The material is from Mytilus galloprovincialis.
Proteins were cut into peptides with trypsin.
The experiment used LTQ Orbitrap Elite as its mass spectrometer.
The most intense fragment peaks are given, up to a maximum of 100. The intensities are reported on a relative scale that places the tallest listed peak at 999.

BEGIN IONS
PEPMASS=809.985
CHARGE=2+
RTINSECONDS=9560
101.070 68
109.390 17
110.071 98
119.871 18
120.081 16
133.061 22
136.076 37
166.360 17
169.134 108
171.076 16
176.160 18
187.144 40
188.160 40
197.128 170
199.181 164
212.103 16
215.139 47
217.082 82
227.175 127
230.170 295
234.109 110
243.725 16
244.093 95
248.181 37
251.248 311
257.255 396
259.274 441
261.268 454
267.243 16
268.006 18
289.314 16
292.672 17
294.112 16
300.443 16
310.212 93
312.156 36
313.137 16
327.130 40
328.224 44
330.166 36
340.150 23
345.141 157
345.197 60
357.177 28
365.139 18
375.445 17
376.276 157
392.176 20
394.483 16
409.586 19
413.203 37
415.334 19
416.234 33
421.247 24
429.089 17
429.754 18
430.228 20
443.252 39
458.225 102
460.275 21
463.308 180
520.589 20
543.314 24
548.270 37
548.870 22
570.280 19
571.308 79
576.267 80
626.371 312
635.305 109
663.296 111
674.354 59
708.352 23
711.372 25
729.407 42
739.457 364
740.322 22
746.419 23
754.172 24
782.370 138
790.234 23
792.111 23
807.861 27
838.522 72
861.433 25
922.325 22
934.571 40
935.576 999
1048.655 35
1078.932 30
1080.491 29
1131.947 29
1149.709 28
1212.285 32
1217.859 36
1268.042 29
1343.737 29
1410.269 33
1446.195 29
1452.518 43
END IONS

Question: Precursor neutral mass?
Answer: 1617.955 Da; that is (m/z − 1.00728) times 2.

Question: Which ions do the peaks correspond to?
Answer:
376.276 y1
463.308 y2
626.371 y3
739.457 y4
838.522 y5
935.576 y6
1048.655 y7
227.175 b2
328.224 b3
443.252 b4
571.308 b5
310.212 b3-H2O
199.181 a2
543.314 a5
312.156 internal LTD-H2O
327.130 internal TDQ-H2O
330.166 internal LTD
345.141 internal TDQ
357.177 internal DQI
458.225 internal LTDQ
101.070 imm Q
136.076 imm Y
230.170 cleaved tag

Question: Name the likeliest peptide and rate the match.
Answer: LLTDQIPVLYSK(tmt)
P(correct): 0.99
Close rivals: none close

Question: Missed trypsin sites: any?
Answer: It has none.